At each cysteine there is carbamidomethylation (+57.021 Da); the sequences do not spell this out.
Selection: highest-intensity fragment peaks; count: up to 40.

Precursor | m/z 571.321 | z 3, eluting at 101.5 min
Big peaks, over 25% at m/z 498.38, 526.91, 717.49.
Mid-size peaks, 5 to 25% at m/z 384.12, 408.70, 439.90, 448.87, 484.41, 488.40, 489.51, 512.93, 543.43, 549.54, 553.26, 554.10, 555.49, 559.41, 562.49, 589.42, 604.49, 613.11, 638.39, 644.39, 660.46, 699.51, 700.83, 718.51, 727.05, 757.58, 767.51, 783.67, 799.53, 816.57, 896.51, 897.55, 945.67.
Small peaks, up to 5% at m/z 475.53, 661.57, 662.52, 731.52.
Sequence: [+26.0157]-LKEQLEEVGATVEIK
Reliability: low
Alternatives: [+26.0157]-LKEQLEEVGATVELK [low]
The I/L forms fit the peaks equally well.
Ions assigned (top candidate): 488.40 [y(4)+]; 589.42 [y(5)+]; 660.46 [y(6)+]; 717.49 [y(7)+]; 816.57 [y(8)+]; 408.70 [y(8)++]; 945.67 [y(9)+]; 638.39 [b(5)+]; 767.51 [b(6)+]; 896.51 [b(7)+]; 448.87 [b(7)++]; 498.38 [b(8)++]; 526.91 [b(9)++]; 562.49 [b(10)++]; 613.11 [b(11)++]; 662.52 [b(12)++]; 727.05 [b(13)++]; 783.67 [b(14)++]; 699.51 [y(7)-H2O+]; 799.53 [y(8)-NH3+]; 439.90 [b(7)-H2O++]; 489.51 [b(8)-H2O++]; 661.57 [y(6)+ iso1]; 718.51 [y(7)+ iso1]; 897.55 [b(7)+ iso1]

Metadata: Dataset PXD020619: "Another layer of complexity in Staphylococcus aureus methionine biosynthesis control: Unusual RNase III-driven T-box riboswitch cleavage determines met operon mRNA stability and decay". The sample derives from Staphylococcus aureus subsp. aureus str. Newman. Protein cleavage by trypsin. Precursor fragmentation: CID. Expect fragment mass errors of up to 0.5 m/z.